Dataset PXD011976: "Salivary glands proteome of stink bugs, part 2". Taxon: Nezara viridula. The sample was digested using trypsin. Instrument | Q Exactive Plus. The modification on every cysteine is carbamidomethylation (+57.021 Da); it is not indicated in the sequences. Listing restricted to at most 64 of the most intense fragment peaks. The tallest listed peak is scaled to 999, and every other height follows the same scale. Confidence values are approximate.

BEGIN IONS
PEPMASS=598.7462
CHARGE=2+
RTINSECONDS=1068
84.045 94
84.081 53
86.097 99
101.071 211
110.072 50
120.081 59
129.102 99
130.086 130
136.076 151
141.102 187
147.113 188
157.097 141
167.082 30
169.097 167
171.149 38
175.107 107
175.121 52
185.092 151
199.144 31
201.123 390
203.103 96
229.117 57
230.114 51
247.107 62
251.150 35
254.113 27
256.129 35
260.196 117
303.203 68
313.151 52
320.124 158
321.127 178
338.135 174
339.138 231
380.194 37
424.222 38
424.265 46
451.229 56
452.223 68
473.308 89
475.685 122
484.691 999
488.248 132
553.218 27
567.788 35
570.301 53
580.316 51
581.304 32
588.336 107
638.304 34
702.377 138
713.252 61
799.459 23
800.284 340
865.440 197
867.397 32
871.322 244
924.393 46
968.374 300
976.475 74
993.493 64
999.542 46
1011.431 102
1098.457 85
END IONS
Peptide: DIPASCCMSR
Match probability: 99%
Mods: only the fixed ones
Precursor mass error: -0.5 ppm
Matched intensity: 37%
Cleavages seen: 6 of 9
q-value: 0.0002
Precursor neutral mass: 1195.478 Da
Order not shown by the fragments: D1-I2, C7-S9
Assignments: 86.097 (imm L/I), 175.121 (y1), 201.123 (a2), 229.117 (b2), 256.129 (int. PAS), 475.685 (y8-18^2+), 484.691 (y8^2+), 553.218 (y4), 713.252 (y5), 800.284 (y6), 871.322 (y7), 968.374 (y8)